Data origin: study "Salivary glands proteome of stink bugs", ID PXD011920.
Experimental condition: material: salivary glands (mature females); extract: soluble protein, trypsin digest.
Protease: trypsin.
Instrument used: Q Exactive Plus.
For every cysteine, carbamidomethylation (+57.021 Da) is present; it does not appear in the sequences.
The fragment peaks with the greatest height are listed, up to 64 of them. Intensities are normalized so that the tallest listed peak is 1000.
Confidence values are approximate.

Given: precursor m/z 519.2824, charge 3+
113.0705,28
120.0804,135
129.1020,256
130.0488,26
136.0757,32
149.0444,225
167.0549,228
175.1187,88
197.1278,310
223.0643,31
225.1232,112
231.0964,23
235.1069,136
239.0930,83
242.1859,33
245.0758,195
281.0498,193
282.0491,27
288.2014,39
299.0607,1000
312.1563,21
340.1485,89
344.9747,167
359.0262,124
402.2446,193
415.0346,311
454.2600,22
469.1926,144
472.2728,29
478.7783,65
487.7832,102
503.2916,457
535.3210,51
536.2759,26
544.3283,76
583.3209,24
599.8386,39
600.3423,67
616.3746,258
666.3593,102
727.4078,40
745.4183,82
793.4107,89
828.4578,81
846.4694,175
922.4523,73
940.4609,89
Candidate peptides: {"[Gln->pyro-Glu]-QLDELKTELTNLR": "confident, 99%"}
Mods: cyclisation to pyroglutamate on the N-terminus
Molecular formula: C67H114N18O24
Error: +0.0 ppm
Share of listed intensity explained: 49%
Cleavages seen: 11 of 12
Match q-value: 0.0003
Stretches of unproven order: Q1-L2
Annotation:
113.0705,28 <none>
120.0804,135 <none>
129.1020,256 <none>
130.0488,26 <none>
136.0757,32 <none>
149.0444,225 <none>
167.0549,228 <none>
175.1187,88 <y_1>
197.1278,310 <a_2>
223.0643,31 <none>
225.1232,112 <b_2>
231.0964,23 <internal TE>
235.1069,136 <none>
239.0930,83 <none>
242.1859,33 <internal LK>
245.0758,195 <internal DE>
281.0498,193 <none>
282.0491,27 <none>
288.2014,39 <y_2>
299.0607,1000 <none>
312.1563,21 <a_3>
340.1485,89 <b_3>
344.9747,167 <none>
359.0262,124 <none>
402.2446,193 <y_3>
415.0346,311 <none>
454.2600,22 <none>
469.1926,144 <b_4>
472.2728,29 <internal ELKT>
478.7783,65 <y_8-H2O++>
487.7832,102 <y_8++>
503.2916,457 <y_4>
535.3210,51 <y_9-H2O++>
536.2759,26 <none>
544.3283,76 <y_9++>
583.3209,24 <none>
599.8386,39 <y_10-H2O++>
600.3423,67 <none>
616.3746,258 <y_5>
666.3593,102 <y_11++>
727.4078,40 <y_6-H2O>
745.4183,82 <y_6>
793.4107,89 <b_7-H2O>
828.4578,81 <y_7-H2O>
846.4694,175 <y_7>
922.4523,73 <b_8-H2O>
940.4609,89 <b_8>